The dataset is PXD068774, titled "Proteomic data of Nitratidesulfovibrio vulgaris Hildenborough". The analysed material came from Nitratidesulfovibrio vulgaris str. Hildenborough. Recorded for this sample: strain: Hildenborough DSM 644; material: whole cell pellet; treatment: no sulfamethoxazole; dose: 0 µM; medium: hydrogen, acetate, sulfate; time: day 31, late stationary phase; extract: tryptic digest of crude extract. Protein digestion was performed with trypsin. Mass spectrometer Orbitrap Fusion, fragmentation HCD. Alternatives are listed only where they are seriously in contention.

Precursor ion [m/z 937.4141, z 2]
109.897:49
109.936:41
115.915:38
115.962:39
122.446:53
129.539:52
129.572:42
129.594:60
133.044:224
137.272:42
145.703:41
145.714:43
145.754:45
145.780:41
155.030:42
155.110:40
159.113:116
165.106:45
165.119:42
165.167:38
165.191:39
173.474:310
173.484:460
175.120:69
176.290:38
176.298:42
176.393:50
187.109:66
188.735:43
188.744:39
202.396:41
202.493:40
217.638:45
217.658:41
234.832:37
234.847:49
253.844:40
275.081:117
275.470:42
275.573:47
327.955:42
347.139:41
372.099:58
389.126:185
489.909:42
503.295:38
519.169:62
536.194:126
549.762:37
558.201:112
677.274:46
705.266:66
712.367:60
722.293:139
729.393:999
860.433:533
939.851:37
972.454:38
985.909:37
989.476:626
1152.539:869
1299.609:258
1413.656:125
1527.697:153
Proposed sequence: SVC[Carbamidomethyl]NNFYEMPENTIR (prob. 0.99)
Chemical formula: C79H120N22O27S2
Monoisotopic mass: 1872.8135 Da
Precursor mass error: +0.1 ppm
Bonds covered: 10 of 14
Protein match: Reductase, iron-sulfur binding subunit, putative (DVU_1289, Q72CJ4)
Location: 420-434
Taxon: Nitratidesulfovibrio vulgaris
Precursor neutral mass: 1872.814 Da
Residues whose order the peaks leave open: S1-V2, P10-E11, N12-I14
Assigned peaks:
729.393: y6
1152.539: y9
989.476: y8
860.433: y7
1299.609: y10
133.044: immonium C(cam)
389.126: int(C[Carbamidomethyl]NN)
1527.697: y12
722.293: b6
536.194: int(C[Carbamidomethyl]NNF)
1413.656: y11
275.081: int(C[Carbamidomethyl]N)
159.113: a2
558.201: b5-NH3
175.120: y1
187.109: b2
705.266: b6-NH3
712.367: y6-NH3
347.139: b3
972.454: y8-NH3
503.295: y4